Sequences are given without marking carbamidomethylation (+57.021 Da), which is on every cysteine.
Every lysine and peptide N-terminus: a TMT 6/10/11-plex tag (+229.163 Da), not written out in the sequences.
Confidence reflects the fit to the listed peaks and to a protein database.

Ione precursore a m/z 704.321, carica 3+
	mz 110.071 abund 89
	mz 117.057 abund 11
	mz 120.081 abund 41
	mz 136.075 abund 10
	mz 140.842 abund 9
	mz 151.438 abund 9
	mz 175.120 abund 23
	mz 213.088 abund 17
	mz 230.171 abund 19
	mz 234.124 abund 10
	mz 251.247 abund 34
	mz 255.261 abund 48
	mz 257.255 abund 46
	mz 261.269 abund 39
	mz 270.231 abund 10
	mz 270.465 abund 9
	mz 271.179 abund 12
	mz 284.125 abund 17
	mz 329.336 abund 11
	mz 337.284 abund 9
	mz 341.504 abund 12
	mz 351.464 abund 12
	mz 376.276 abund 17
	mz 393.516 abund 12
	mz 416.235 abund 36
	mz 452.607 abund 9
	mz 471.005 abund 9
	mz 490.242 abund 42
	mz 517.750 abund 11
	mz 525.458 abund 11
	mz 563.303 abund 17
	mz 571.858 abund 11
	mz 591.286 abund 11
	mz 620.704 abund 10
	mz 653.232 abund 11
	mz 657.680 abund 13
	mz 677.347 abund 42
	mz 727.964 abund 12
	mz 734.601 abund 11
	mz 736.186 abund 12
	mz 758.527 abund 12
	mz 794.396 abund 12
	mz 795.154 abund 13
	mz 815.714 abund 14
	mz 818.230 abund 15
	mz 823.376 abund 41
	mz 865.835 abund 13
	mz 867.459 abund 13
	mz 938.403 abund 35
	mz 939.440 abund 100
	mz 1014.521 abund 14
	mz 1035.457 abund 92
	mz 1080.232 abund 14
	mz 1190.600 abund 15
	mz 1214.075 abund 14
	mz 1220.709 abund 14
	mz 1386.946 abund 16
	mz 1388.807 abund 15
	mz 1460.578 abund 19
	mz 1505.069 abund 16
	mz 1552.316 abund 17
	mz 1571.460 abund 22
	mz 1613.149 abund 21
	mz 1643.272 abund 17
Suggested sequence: GEFNFDHPDAFDWER [almost certain]
Mods: only the fixed ones | Chemical formula: C94[13C]4H128N23[15N]O29 | Monoisotopic mass: 2109.9384 Da | Bonds covered: 9 of 14 | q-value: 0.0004 | Neutral mass: 2109.941 Da | Residues the ladder does not order: G1-E2, F5-D6, A10-D12, W13-E14
Marked peaks: 175.120 [y1] | 490.242 [y3] | 823.376 [y6] | 938.403 [y7] | 1035.457 [y8] | 416.235 [b2] | 563.303 [b3] | 677.347 [b4] | 939.440 [b6] | 213.088 [int PD] | 284.125 [int PDA] | 110.071 [immonium H] | 120.081 [immonium F] | 230.171 [cleaved tag]

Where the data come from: Origin (species): Mytilus galloprovincialis. Experimental condition: run type: fraction series; material: gills; mixed conditions: control, solvent control (acetone) and TDCPP 10 µg/L at 7 and 28 days; extract: high pH reversed-phase peptide fraction; fraction: fraction 3. The protease here was trypsin. Data were collected on LTQ Orbitrap Elite.